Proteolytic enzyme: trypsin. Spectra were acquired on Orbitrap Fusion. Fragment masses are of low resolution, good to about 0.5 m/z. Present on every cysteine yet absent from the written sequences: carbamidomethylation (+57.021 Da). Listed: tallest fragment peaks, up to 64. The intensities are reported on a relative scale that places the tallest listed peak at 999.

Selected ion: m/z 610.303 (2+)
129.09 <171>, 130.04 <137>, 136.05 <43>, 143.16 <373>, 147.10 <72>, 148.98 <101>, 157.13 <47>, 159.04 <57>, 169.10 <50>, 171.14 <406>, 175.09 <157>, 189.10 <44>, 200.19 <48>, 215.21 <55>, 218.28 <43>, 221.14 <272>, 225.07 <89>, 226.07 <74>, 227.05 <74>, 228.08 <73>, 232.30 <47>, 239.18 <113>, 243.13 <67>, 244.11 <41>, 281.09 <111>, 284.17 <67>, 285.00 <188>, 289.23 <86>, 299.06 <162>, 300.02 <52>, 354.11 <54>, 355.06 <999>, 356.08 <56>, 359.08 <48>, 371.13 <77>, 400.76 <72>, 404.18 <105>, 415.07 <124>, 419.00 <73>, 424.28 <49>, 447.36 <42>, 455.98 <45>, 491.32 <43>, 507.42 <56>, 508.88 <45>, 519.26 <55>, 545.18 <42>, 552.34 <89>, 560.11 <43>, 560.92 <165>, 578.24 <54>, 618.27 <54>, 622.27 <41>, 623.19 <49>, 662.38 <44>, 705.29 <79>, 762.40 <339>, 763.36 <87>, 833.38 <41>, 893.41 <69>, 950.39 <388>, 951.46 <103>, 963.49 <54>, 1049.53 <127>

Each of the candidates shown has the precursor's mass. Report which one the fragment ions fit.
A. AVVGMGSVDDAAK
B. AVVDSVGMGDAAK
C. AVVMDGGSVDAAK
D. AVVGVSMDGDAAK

Best fit: A

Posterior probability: 99%
Peak assignments: 129.09 = y1-H2O; 143.16 = a2; 147.10 = y1; 171.14 = b2; 200.19 = y2-H2O; 218.28 = y2; 289.23 = y3; 404.18 = y4; 447.36 = y9 2+; 519.26 = y5; 618.27 = y6; 705.29 = y7; 762.40 = y8; 763.36 = y8 isotope; 893.41 = y9; 950.39 = y10; 951.46 = y10 isotope; 1049.53 = y11